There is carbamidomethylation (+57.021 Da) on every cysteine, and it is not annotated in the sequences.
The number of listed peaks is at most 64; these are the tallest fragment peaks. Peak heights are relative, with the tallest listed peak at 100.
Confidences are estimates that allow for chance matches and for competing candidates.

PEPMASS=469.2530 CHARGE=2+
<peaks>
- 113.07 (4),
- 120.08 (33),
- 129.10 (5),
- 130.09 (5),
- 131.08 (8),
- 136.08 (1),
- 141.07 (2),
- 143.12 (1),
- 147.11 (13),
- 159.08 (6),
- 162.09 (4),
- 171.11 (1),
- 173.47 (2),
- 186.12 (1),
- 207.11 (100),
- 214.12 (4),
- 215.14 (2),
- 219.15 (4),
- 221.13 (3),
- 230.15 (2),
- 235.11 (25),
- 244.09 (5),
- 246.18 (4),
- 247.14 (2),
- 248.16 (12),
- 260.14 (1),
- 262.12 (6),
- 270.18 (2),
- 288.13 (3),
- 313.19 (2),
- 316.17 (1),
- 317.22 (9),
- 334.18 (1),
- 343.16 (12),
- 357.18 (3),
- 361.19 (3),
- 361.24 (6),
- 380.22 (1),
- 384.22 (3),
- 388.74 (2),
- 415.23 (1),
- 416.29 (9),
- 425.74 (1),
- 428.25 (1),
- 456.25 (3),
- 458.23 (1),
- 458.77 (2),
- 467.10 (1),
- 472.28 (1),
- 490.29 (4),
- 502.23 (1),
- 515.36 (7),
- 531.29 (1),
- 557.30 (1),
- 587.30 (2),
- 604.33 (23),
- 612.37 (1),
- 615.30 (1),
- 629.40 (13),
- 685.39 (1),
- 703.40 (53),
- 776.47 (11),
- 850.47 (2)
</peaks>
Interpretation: SFVNEITK (0.99)
Modifications: none; Elemental formula: C42H68N10O14; Mass error: -0.2 ppm; Explained intensity: 74%; Bonds covered: 7 of 7; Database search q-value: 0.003; Order taken from the database: none
Assignments: 120.08 is imm F, 129.10 is y1-H2O, 130.09 is y1-NH3, 147.11 is y1, 186.12 is internal-VN-CO, 207.11 is a2, 214.12 is internal-VN, 215.14 is internal-IT, 219.15 is internal-FV-CO, 230.15 is y2-H2O, 235.11 is b2, 244.09 is internal-NE, 247.14 is internal-FV, 248.16 is y2, 316.17 is b3-H2O, 334.18 is b3, 343.16 is internal-VNE, 357.18 is internal-NEI, 361.19 is internal-FVN, 361.24 is y3, 425.74 is y7²⁺, 456.25 is internal-VNEI, 458.23 is internal-NEIT, 472.28 is y4-H2O, 490.29 is y4, 587.30 is y5-NH3, 604.33 is y5, 685.39 is y6-H2O, 703.40 is y6, 850.47 is y7

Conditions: Proteins were cut into peptides with trypsin. Which instrument and fragmentation? Orbitrap Fusion and HCD.